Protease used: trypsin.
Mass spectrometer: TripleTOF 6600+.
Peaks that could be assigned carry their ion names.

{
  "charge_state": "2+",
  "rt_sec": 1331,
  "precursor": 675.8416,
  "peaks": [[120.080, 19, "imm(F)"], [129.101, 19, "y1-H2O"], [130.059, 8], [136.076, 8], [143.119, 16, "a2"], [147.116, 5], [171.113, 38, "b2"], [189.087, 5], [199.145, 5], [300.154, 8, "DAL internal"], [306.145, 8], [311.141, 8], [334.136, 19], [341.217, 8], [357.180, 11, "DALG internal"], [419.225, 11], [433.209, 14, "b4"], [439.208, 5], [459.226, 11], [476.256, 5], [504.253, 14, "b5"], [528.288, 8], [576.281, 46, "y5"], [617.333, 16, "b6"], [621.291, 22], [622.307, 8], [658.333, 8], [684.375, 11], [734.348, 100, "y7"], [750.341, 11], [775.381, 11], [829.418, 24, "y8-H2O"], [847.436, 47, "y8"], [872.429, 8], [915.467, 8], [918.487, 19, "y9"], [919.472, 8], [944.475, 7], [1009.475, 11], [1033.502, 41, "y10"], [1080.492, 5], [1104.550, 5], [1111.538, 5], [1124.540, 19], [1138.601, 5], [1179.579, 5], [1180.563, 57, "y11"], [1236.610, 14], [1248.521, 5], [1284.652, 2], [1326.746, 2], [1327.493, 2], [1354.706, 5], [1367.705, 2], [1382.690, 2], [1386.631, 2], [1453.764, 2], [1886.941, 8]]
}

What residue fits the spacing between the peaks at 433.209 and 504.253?
Gap of 71.044 observed, consistent with residue mass 71.037 for alanine (A).

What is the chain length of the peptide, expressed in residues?
13 residues.

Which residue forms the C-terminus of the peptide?
Lysine (K).

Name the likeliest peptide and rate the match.
AVFDALGTPMSNK (99%)